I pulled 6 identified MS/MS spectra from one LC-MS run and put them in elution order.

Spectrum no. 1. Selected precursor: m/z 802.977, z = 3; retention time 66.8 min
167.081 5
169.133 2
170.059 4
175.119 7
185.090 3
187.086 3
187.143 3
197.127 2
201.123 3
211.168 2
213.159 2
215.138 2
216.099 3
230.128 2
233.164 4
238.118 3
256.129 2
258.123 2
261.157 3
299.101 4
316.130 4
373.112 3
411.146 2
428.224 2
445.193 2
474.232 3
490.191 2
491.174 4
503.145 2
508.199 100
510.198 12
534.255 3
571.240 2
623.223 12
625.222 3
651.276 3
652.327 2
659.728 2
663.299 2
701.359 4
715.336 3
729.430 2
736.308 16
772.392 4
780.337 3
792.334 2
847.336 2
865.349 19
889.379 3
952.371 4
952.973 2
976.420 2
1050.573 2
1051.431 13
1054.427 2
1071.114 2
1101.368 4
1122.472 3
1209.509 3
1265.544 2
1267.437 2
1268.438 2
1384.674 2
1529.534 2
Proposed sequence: LFENM[+15.9949]EGDC[+45.9877]PSAWEIDPSC[+45.9877]R
Match confidence: good
Fragment annotation: 175.119: y1 | 411.146: y3 | 508.199: y4 | 623.223: y5 | 736.308: y6 | 865.349: y7 | 1051.431: y8 | 1122.472: y9 | 1209.509: y10 | 261.157: b2 | 651.276: b5 | 952.371: b8 | 1101.368: b9 | 490.191: y4-H2O | 491.174: y4-NH3 | 847.336: y7-H2O | 1267.437: b11-H2O | 1268.438: b11-NH3 | 233.164: a2 | 167.081: int(PS-H2O) | 185.090: int(PS) | 230.128: int(AW-CO) | 238.118: int(PSA-H2O) | 256.129: int(PSA) | 258.123: int(AW) | 316.130: int(WE)

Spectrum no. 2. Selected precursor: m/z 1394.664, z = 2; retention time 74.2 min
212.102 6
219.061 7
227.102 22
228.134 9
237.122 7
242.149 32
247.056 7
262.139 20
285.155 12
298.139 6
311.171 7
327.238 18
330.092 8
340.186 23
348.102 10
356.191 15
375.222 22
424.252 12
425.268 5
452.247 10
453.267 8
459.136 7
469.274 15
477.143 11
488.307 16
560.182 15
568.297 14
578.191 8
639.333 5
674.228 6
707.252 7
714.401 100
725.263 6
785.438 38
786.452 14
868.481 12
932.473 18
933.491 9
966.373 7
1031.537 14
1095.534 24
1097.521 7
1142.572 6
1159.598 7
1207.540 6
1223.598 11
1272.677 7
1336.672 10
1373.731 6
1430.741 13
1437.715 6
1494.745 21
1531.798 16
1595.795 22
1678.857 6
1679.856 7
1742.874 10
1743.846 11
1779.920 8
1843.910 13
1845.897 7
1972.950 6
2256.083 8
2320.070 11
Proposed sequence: LAGINPC[+45.9877]TETFTGTLQYM[+15.9949]APEIIDK
Match confidence: good
Fragment annotation: 262.139: y2 | 375.222: y3 | 488.307: y4 | 714.401: y6 | 785.438: y7 | 932.473: y8 | 1095.534: y9 | 1223.598: y10 | 1336.672: y11 | 1437.715: y12 | 1494.745: y13 | 1595.795: y14 | 1742.874: y15 | 1843.910: y16 | 1972.950: y17 | 242.149: b3 | 469.274: b5 | 1031.537: y9-CH4SO | 1159.598: y10-CH4SO | 1272.677: y11-CH4SO | 1373.731: y12-CH4SO | 1430.741: y13-CH4SO | 1531.798: y14-CH4SO | 1678.857: y15-CH4SO | 1779.920: y16-CH4SO | 452.247: b5-NH3 | 212.102: int(NP) | 219.061: int(PC[+45.9877]-CO) | 227.102: int(PE) | 228.134: int(IN) | 247.056: int(PC[+45.9877]) | 285.155: int(GIN) | 298.139: int(APE) | 330.092: int(PC[+45.9877]T-H2O) | 340.186: int(PEI) | 348.102: int(PC[+45.9877]T) | 356.191: int(AGIN) | 453.267: int(PEII) | 477.143: int(PC[+45.9877]TE) | 568.297: int(PEIID) | 578.191: int(PC[+45.9877]TET) | 725.263: int(PC[+45.9877]TETF) | 1679.856: y15-CH4SO 13C

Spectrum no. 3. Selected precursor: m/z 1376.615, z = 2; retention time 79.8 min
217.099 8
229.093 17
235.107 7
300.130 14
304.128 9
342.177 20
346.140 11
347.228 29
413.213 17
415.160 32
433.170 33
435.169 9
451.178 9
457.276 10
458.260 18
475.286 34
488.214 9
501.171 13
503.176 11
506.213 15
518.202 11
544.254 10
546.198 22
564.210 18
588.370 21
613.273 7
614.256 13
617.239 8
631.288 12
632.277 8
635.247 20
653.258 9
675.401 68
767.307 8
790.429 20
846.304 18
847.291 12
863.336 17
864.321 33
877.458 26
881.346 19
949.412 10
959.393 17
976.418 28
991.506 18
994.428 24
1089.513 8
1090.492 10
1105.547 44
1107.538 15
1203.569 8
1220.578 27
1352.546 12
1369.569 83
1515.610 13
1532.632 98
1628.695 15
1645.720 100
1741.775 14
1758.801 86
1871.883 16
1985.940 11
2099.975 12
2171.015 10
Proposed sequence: ESFSMANNIILYC[+45.9877]DNNSDSLQSLK
Match confidence: good
Fragment annotation: 347.228: y3 | 475.286: y4 | 588.370: y5 | 675.401: y6 | 790.429: y7 | 877.458: y8 | 991.506: y9 | 1105.547: y10 | 1369.569: y12 | 1645.720: y14 | 1758.801: y15 | 1871.883: y16 | 1985.940: y17 | 2099.975: y18 | 2171.015: y19 | 451.178: b4 | 653.258: b6 | 767.307: b7 | 881.346: b8 | 994.428: b9 | 457.276: y4-H2O | 458.260: y4-NH3 | 1352.546: y12-NH3 | 1628.695: y14-NH3 | 1741.775: y15-NH3 | 346.140: b3-H2O | 433.170: b4-H2O | 564.210: b5-H2O | 635.247: b6-H2O | 863.336: b8-H2O | 864.321: b8-NH3 | 976.418: b9-H2O | 1090.492: b10-NH3 | 1203.569: b11-NH3 | 217.099: int(SF-H2O) | 229.093: int(NN) | 235.107: int(SF) | 300.130: int(ANN) | 342.177: int(NNI) | 413.213: int(ANNI)

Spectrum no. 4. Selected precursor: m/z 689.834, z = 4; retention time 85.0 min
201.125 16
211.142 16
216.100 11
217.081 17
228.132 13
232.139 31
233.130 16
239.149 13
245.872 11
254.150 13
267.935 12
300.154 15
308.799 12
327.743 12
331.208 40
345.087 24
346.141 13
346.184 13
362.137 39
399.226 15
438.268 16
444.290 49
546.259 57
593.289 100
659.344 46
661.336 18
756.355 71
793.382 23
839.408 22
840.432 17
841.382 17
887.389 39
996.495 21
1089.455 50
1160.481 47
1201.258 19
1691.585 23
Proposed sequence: ALDVM[+15.9949]IPLVQSEGQVASDMYC[+45.9877]LVGR
Match confidence: good
Fragment annotation: 232.139: y2 | 331.208: y3 | 444.290: y4 | 593.289: y5 | 756.355: y6 | 887.389: y7 | 1089.455: y9 | 1160.481: y10 | 300.154: b3 | 399.226: b4 | 546.259: b5 | 659.344: b6 | 211.142: int(IP) | 217.081: int(SE) | 228.132: int(VQ) | 362.137: int(DVM[+15.9949]) | 438.268: int(PLVQ)

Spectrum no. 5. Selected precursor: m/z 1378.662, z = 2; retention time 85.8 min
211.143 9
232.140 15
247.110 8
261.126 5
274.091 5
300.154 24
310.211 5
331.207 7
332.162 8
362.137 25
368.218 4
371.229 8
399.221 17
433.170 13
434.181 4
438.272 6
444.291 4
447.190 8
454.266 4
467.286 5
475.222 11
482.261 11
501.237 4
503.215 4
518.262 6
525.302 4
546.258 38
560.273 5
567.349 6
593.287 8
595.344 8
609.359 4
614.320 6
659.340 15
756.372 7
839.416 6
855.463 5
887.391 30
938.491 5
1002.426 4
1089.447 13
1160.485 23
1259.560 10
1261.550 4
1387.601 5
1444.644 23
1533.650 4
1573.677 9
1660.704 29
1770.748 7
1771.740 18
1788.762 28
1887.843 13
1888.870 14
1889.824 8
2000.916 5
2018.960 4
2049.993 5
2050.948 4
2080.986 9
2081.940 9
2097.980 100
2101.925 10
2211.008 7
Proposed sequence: ALDVM[+15.9949]IPLVQSEGQVASDMYC[+45.9877]LVGR
Match confidence: good
Fragment annotation: 232.140: y2 | 331.207: y3 | 444.291: y4 | 593.287: y5 | 887.391: y7 | 1002.426: y8 | 1089.447: y9 | 1160.485: y10 | 1259.560: y11 | 1387.601: y12 | 1444.644: y13 | 1573.677: y14 | 1660.704: y15 | 1788.762: y16 | 1887.843: y17 | 2000.916: y18 | 2097.980: y19 | 300.154: b3 | 399.221: b4 | 546.258: b5 | 659.340: b6 | 1770.748: y16-H2O | 1771.740: y16-NH3 | 482.261: b5-CH4SO | 595.344: b6-CH4SO | 371.229: a4 | 518.262: a5 | 211.143: int(IP) | 247.110: int(VM[+15.9949]) | 261.126: int(M[+15.9949]I) | 310.211: int(PLV) | 362.137: int(DVM[+15.9949]) | 438.272: int(PLVQ) | 475.222: int(LDVM[+15.9949]) | 525.302: int(PLVQS)

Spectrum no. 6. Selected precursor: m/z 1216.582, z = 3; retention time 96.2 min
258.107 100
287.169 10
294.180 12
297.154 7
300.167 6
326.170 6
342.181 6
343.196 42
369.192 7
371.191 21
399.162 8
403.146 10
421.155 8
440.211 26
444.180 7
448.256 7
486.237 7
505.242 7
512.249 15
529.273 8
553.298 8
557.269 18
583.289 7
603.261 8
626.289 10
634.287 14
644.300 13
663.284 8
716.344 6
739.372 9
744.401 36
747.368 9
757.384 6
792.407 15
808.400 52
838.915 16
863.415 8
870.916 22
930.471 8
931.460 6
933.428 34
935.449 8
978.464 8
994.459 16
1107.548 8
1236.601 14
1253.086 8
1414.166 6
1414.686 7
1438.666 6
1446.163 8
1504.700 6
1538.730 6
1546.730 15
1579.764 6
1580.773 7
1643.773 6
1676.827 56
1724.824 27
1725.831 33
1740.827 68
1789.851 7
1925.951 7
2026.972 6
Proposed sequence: AADIWSLGC[+45.9877]TIIEMATGKPPFYELGEPQAAM[+15.9949]FK
Match confidence: good
Fragment annotation: 294.180: y2 | 512.249: y4 | 583.289: y5 | 808.400: y7 | 994.459: y9 | 1107.548: y10 | 1236.601: y11 | 1546.730: y13 | 1643.773: y14 | 1740.827: y15 | 870.916: y15^2+ | 1925.951: y17 | 2026.972: y18 | 1446.163: y26^2+ | 258.107: b3 | 371.191: b4 | 557.269: b5 | 644.300: b6 | 757.384: b7 | 448.256: y4-CH4SO | 744.401: y7-CH4SO | 1579.764: y14-CH4SO | 1676.827: y15-CH4SO | 838.915: y15-CH4SO^2+ | 1414.166: y26-CH4SO^2+ | 626.289: b6-H2O | 739.372: b7-H2O | 343.196: a4 | 529.273: a5 | 287.169: int(TGK) | 297.154: int(PQA) | 300.167: int(IW) | 342.181: int(PPF) | 421.155: int(LGC[+45.9877]T) | 505.242: int(PPFY) | 634.287: int(PPFYE) | 747.368: int(PPFYEL) | 1580.773: y14-CH4SO 13C

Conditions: The specimen is from Canis lupus familiaris. The study asks how oncogenic hepatocytes trigger cell competition through FGF21, and whether S-nitrosylation of ASK1 drives this. This proteomics run maps S-nitrosylated cysteines on FLAG-tagged canine ASK1 from MDCK cells after tetracycline-induced Scrib knockdown. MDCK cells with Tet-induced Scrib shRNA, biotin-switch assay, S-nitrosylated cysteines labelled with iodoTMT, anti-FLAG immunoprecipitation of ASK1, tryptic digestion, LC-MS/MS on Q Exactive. Conditions of this sample: strain: MDCK; material: cells; genotype: FLAG-tagged ASK1 stable expression with tetracycline-inducible Scrib shRNA; extract: biotin switch, anti-FLAG immunoprecipitation of ASK1, trypsin digest. Cleavage enzyme: trypsin. Source instrument: Q Exactive.